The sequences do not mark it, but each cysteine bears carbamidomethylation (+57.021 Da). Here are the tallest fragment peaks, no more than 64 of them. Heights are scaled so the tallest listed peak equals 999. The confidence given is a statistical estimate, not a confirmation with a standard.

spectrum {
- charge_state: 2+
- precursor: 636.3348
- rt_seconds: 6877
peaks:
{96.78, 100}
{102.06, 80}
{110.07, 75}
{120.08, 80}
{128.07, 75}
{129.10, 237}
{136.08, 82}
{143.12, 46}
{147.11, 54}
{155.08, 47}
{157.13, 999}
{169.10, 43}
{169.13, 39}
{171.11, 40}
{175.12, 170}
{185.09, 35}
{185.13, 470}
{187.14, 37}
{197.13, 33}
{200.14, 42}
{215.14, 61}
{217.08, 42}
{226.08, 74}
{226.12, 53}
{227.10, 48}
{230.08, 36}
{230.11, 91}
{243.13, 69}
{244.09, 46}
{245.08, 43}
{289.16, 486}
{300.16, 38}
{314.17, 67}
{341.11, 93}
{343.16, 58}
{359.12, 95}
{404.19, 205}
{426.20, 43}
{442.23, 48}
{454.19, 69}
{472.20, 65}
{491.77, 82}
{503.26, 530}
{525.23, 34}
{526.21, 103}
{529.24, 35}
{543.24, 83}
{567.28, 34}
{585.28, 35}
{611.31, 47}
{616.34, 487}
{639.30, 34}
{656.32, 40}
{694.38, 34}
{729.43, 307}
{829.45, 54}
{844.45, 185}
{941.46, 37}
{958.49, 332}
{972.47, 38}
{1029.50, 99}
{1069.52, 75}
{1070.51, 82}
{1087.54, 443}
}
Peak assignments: 175.12 -> y1 +R | 289.16 -> y2 +N | 404.19 -> y3 +D | 503.26 -> y4 +V | 616.34 -> y5 +I | 729.43 -> y6 +L | 844.45 -> y7 +D | 958.49 -> y8 +N | 1087.54 -> y9 +E | 185.13 -> b2 +AI | 314.17 -> b3 +E | 543.24 -> b5 +ND | 656.32 -> b6 +L | 941.46 -> y8-NH3 | 1069.52 -> y9-H2O | 1070.51 -> y9-NH3 | 525.23 -> b5-H2O | 526.21 -> b5-NH3 | 639.30 -> b6-NH3 | 157.13 -> a2 | 215.14 -> internal IE-CO | 226.08 -> internal EN-H2O | 230.08 -> internal ND | 243.13 -> internal IE | 244.09 -> internal EN | 341.11 -> internal END-H2O | 343.16 -> internal NDL | 359.12 -> internal END | 442.23 -> internal IVDN | 472.20 -> internal IEND | 102.06 -> imm E
Candidate: AIENDLIVDNR, confident, 99%
Modified residues: none
Formula: C53H90N16O20
Theoretical neutral mass: 1270.6517 Da
Mass error: +2.6 ppm
Cleavages seen: 9 of 10
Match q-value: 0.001
Observed mass: 1270.655 Da
Cleavage: one end was not made by the enzyme
Order not shown by the fragments: A1-I2

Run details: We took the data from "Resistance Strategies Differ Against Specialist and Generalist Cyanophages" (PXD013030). The sample: organism: Synechococcus; treatment: cyanophage infection. Digestion of the proteins employed trypsin. These are HCD spectra acquired on Q Exactive.